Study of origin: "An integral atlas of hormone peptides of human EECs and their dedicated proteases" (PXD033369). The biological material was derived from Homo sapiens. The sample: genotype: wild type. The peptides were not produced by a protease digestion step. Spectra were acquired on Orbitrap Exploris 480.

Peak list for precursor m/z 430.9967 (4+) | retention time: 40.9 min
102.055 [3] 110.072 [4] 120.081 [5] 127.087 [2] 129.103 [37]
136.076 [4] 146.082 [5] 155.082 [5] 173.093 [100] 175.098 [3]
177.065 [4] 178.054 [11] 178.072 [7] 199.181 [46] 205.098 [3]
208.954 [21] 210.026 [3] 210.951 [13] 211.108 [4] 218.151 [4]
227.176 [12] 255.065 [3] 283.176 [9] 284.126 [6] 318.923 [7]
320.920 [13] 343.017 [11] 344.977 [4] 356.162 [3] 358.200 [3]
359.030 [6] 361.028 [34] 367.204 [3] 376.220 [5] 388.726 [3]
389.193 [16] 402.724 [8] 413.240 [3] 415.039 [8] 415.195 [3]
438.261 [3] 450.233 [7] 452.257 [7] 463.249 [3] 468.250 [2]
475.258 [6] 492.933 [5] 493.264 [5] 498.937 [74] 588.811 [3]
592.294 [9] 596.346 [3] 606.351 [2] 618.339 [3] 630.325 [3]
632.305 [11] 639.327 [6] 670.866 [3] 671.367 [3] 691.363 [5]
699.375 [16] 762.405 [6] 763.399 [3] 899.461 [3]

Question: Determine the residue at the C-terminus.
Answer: Alanine, written A.

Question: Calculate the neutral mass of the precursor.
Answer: A neutral mass of 1719.958 Da follows from (m/z − 1.00728) × 4.

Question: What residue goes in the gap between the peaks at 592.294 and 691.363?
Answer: Measured gap 99.069 versus residue mass 99.068: a match to valine (V).

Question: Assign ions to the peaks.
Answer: y2 +KA (218.151), y4 +GT (376.220), y6 +SE (592.294), y7 +V (691.363), y8 +A (762.405), y9 +H (899.461), y9++ (450.233), y13++ (670.866), y14++ +G (699.375), y15+++ +P (498.937), y16++++ +L (402.724), b2 +LL (227.176), a2 (199.181), PGE internal (284.126), PGELA internal (468.250), PGELAK internal (596.346), immonium E (102.055), immonium H (110.072), y13++ M+1 (671.367)

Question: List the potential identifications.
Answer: LLPGELAKHAVSEGTKA (almost certain)